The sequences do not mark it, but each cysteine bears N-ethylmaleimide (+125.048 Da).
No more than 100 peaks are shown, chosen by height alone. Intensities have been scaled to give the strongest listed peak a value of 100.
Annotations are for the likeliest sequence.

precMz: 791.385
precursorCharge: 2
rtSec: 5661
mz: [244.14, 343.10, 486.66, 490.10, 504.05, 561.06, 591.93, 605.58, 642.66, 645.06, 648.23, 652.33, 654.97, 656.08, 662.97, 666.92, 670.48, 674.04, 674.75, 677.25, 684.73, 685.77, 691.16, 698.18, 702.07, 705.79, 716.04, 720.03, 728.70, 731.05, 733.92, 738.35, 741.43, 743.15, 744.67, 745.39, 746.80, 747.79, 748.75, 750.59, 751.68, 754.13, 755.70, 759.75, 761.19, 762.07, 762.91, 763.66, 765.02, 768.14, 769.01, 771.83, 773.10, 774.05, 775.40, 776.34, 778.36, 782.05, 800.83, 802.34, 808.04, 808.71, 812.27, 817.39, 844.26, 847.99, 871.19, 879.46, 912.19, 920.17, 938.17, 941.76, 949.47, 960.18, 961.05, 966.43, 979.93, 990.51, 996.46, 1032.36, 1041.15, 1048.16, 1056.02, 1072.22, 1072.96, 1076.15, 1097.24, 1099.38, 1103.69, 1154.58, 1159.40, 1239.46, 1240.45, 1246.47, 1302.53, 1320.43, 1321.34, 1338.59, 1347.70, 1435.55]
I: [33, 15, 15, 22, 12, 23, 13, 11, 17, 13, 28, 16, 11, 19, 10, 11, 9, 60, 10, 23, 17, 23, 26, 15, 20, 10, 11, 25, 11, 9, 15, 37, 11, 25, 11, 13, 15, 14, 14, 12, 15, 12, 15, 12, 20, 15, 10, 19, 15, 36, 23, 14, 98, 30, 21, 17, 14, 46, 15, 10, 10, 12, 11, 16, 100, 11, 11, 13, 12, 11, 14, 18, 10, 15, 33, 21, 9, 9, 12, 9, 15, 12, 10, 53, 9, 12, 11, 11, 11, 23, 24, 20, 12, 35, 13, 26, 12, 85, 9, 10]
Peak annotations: 244.14 is y2+; 343.10 is y3+; 490.10 is y4+; 561.06 is y5+; 648.23 is y6+; 844.26 is y8+; 1072.22 is y9+; 1159.40 is y10+; 1246.47 is y11+; 1347.70 is y12+; 674.04 is y12++; 738.35 is b6+; 1239.46 is b11+; 1338.59 is b12+; 1435.55 is b13+; 720.03 is b6-H2O+; 1320.43 is b12-H2O+; 782.05 is precursor-H2O++; 1240.45 is b11+ iso1; 1321.34 is b12-H2O+ iso1
Match: SFTSSCPVSAFVPK (confidence 0.99)
Modified residues: only the fixed ones
Backbone bonds with an ion: 11 of 13
From protein: Oxaloacetate tautomerase FAHD1, mitochondrial (Fahd1, Q8R0F8)

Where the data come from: Enzyme used for proteolysis: trypsin. Run on Orbitrap Fusion Lumos, fragmented with CID. Low-resolution MS/MS; allow 0.5 m/z on fragment masses.